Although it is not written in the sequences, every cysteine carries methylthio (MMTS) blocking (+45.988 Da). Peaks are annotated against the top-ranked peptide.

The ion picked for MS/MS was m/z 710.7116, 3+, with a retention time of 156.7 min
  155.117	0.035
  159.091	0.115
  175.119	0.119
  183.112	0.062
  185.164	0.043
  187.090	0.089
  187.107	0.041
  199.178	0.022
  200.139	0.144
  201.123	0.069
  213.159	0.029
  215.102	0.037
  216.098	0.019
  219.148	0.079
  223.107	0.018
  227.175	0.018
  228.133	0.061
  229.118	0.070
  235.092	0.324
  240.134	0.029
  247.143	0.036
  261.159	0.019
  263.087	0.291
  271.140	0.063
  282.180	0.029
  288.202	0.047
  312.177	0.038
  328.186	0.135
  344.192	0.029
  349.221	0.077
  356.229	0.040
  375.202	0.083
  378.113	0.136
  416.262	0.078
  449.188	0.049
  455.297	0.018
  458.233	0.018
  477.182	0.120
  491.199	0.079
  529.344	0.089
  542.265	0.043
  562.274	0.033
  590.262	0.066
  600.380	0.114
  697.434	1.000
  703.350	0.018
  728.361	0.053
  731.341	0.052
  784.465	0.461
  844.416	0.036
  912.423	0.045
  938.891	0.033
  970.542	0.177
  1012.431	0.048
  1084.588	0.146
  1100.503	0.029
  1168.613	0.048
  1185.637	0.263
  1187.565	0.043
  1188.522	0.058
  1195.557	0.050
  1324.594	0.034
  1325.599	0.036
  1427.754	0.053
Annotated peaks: W immonium at 159.091, y1 at 175.119, internal-VL-CO at 185.164, internal-DV-CO at 187.107, internal-LD-CO at 201.123, internal-VL at 213.159, internal-DV at 215.102, internal-TN at 216.098, internal-LD at 229.118, a2 at 235.092, b2 at 263.087, internal-PAL at 282.180, y2 at 288.202, internal-LDV at 328.186, internal-K(gg)T at 344.192, y6^2+ at 349.221, internal-LK(gg) at 356.229, internal-CLD at 378.113, y3 at 416.262, internal-VLK(gg) at 455.297, internal-K(gg)TN at 458.233, internal-CLDV at 477.182, b4 at 491.199, y4 at 529.344, a5 at 562.274, b5 at 590.262, y5 at 600.380, y6 at 697.434, b6 at 703.350, y7 at 784.465, y8 at 970.542, y9 at 1084.588, y10-NH3 at 1168.613, y10 at 1185.637
Possible peptides:
#1 ICLDVLK(gg)TNWSPALQIR (90%)
PTMs: a diglycine remnant of ubiquitin on K7
Formula: C94H156N26O26S2
Mass error: +0.2 ppm
From protein: Ubiquitin-conjugating enzyme E2 13 (UBC13, P52490)
Location: 86-102
Organism: Saccharomyces cerevisiae
Measured neutral mass: 2129.113 Da
Residues the ladder does not order: I1-C2, L3-D4

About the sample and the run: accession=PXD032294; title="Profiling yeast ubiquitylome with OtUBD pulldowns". Taxon: Saccharomyces cerevisiae. The sample: material: whole cell lysate, affinity pulldown eluate; medium: YPD; time: mid-exponential phase. The digesting enzyme was trypsin. Instrument used: Q Exactive.